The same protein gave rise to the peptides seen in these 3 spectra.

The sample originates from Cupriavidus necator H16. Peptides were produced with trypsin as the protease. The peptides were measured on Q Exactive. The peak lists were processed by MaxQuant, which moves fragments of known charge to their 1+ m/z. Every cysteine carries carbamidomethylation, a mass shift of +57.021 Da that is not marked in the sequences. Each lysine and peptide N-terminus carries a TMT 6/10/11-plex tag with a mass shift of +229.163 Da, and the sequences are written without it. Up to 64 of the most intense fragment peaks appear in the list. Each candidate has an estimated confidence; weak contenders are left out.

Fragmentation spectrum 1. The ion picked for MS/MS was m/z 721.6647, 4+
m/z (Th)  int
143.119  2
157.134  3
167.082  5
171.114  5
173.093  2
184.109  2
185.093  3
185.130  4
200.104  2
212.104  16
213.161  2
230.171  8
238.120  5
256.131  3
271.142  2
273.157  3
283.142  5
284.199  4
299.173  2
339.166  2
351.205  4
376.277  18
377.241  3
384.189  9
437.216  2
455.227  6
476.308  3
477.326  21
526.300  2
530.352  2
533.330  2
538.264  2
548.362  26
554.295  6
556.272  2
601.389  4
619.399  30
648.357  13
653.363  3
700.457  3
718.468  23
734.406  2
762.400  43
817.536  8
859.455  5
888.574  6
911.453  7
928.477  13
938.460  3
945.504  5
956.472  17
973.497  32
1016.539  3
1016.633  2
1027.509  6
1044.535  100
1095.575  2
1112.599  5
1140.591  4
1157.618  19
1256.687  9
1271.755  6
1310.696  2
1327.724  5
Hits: {"FVGDNPNAIVAIATPSAQAVVAATK": "99%"}
Labelled peaks: 1044.535 b8; 762.400 b5; 973.497 b7; 619.399 y4; 548.362 y3; 718.468 y5; 477.326 y2; 1157.618 b9; 376.277 y1; 956.472 b7-NH3; 212.104 internal-NP; 648.357 b4; 1256.687 b10; 384.189 internal-PSAQ; 817.536 y6; 230.171 tag ion; 554.295 internal-PSAQAV; 1027.509 b8-NH3; 455.227 internal-PSAQA; 1271.755 y11; 888.574 y7; 859.455 b6; 945.504 a7; 167.082 internal-PS-H2O; 238.120 internal-PSA-H2O; 1327.724 b11; 171.114 internal-VA; 283.142 internal-PNA; 185.130 internal-AI; 601.389 y4-H2O; 284.199 internal-AIV; 1140.591 b9-NH3; 157.134 internal-AI-CO; 1016.539 a8; 476.308 b2; 377.241 b1; 700.457 y5-H2O; 256.131 internal-PSA; 185.093 internal-PS; 200.104 internal-AQ; 143.119 internal-VA-CO; 530.352 y3-H2O; 184.109 internal-NP-CO; 1016.633 y8; 213.161 internal-IV; 173.093 internal-AT; 734.406 a5; 533.330 b3; 1310.696 b11-NH3; 271.142 internal-AQA; 299.173 internal-NAI

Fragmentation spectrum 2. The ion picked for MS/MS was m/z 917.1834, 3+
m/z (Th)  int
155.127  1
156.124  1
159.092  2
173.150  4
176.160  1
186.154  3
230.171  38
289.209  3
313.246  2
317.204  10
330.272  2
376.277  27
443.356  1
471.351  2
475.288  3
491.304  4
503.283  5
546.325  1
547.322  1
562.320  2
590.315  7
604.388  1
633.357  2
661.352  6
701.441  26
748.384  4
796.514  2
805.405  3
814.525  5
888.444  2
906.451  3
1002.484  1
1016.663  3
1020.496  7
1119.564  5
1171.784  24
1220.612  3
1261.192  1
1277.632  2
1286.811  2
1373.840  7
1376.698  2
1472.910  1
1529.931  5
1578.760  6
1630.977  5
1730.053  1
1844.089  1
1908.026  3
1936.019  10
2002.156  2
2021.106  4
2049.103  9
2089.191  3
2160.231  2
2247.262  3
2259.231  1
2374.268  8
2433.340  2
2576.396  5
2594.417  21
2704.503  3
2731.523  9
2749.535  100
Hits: {"SWSASGTNVTGVSDKLPLDK": "99%"}
Labelled peaks: 2749.535 precursor; 230.171 tag ion; 376.277 y1; 701.441 y4; 1171.784 y6; 317.204 b1; 1936.019 b15; 2049.103 b16; 2374.268 b19; 1373.840 y8; 590.315 b3; 1020.496 b8; 1578.760 b14; 661.352 b4; 1630.977 y11; 814.525 y5; 503.283 b2; 1529.931 y10; 1119.564 b9; 2021.106 a16; 491.304 y2; 748.384 b5; 906.451 b7; 805.405 b6; 2247.262 y18; 475.288 a2; 289.209 a1; 1908.026 a15; 2089.191 y16; 1220.612 b10; 1286.811 y7; 1376.698 b12; 796.514 y5-H2O; 2160.231 y17; 1277.632 b11; 2002.156 y15; 159.092 W immonium; 2433.340 y19; 471.351 internal-KL; 888.444 b7-H2O; 562.320 a3; 633.357 a4; 1472.910 y9; 1844.089 y13; 1730.053 y12; 443.356 internal-KL-CO; 604.388 y3; 2259.231 b18; 1002.484 b8-H2O

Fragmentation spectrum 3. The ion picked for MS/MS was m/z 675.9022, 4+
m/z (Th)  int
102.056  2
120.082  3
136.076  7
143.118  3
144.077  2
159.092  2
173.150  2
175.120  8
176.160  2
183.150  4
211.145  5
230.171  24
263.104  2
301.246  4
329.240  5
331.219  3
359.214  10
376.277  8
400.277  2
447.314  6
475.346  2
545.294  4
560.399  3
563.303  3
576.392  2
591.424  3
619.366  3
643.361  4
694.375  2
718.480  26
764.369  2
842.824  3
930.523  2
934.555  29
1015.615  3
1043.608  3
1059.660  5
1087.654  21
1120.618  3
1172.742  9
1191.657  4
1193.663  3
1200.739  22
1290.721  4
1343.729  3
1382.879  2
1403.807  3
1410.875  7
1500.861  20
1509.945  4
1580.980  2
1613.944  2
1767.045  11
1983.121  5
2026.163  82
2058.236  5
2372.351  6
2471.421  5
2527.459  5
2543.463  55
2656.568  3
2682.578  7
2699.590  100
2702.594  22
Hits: {"VANESKIPLVAADTDSVKR": "99%"}
Labelled peaks: 934.555 y6; 718.480 y4; 230.171 tag ion; 1200.739 b7; 1087.654 b6; 1500.861 y12; 1767.045 b13; 1172.742 a7; 175.120 y1; 1410.875 b9; 2372.351 y18; 2058.236 y15; 1983.121 b15; 1059.660 a6; 329.240 b1; 1191.657 y9; 643.361 b4; 1290.721 y10; 301.246 a1; 1509.945 b10; 842.824 b18+++; 1120.618 y8; 1403.807 y11; 1613.944 y13; 1382.879 a9; 1580.980 b11; 400.277 b2; 102.056 E immonium

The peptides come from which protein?
ABC transporter substrate-binding protein (H16_A1399, Q0KBT6).

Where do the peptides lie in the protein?
FVGDNPNAIVAIATPSAQAVVAATK (87-111), SWSASGTNVTGVSDKLPLDK (131-150), VANESKIPLVAADTDSVKR (237-255).

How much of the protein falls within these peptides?
The protein has 325 residues and they cover 64 of them (20%).